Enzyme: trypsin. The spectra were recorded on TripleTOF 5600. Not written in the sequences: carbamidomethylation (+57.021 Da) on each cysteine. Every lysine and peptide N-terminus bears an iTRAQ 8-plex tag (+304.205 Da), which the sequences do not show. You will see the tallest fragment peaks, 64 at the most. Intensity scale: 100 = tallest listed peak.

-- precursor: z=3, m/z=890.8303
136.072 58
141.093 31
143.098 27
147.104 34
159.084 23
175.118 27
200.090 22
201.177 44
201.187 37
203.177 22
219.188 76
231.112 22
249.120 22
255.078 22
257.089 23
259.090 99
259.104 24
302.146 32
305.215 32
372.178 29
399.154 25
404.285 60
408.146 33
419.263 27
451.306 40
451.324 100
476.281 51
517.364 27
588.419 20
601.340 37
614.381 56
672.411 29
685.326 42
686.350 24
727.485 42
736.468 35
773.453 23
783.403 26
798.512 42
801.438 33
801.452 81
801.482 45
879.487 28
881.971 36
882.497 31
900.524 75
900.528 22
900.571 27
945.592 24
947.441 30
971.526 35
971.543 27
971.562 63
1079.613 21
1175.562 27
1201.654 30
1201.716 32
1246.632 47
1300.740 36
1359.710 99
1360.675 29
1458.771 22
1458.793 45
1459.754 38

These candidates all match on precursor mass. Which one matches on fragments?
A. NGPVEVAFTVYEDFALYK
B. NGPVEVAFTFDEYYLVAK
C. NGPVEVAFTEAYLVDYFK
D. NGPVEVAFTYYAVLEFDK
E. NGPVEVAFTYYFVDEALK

Option A.

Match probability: 99%
Peak identities:
  305.215 cleaved tag
  408.146 YED internal
  419.263 b1
  451.324 y1
  476.281 b2
  614.381 y2
  672.411 b4
  727.485 y3
  773.453 a5
  798.512 y4
  801.438 b5
  882.497 b6-H2O
  900.524 b6
  945.592 y5
  971.543 b7
  1201.654 b9-H2O
  1300.740 b10-H2O